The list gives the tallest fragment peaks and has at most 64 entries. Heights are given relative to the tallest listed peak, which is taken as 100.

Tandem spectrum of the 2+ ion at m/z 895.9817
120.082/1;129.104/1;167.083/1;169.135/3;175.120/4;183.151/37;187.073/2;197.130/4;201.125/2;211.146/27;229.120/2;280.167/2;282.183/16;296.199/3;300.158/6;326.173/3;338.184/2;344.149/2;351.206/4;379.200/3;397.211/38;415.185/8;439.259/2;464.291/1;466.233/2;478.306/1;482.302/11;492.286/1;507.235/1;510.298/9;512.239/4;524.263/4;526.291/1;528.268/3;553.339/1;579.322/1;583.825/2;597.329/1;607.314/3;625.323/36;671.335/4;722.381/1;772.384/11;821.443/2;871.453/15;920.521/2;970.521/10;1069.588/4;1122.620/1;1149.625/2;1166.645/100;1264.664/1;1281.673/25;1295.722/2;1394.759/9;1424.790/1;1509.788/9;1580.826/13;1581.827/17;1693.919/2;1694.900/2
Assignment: PLADLDPVVVTFWYR
Certainty: near certain, 99%
Calculated mass: 1789.9403 Da
Mass error: +4.8 ppm
Share of listed intensity explained: 94%
Bond coverage: 14 of 14
Precursor neutral mass: 1789.949 Da
Fragment annotation:
F immonium: 120.082
int. PV-CO: 169.135
y1: 175.120
a2: 183.151
int. AD: 187.073
int. PV: 197.130
int. VT: 201.125
b2: 211.146
int. DL: 229.120
b3: 282.183
int. PVV: 296.199
int. LAD: 300.158
int. LDP: 326.173
y2: 338.184
int. DLD: 344.149
b4-H2O: 379.200
b4: 397.211
int. ADLD: 415.185
a5: 482.302
b5-H2O: 492.286
y3-NH3: 507.235
b5: 510.298
y3: 524.263
y8-H2O 2+: 526.291
y9 2+: 583.825
a6: 597.329
b6-H2O: 607.314
b6: 625.323
y4: 671.335
b7: 722.381
y5: 772.384
b8: 821.443
y6: 871.453
b9: 920.521
y7: 970.521
y8: 1069.588
y9-NH3: 1149.625
y9: 1166.645
y10: 1281.673
y11: 1394.759
y12: 1509.788
y13: 1580.826
y13 13C: 1581.827
y14: 1693.919

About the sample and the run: The specimen is from Homo sapiens. Digestion enzyme: trypsin. MS/MS fragmentation: HCD.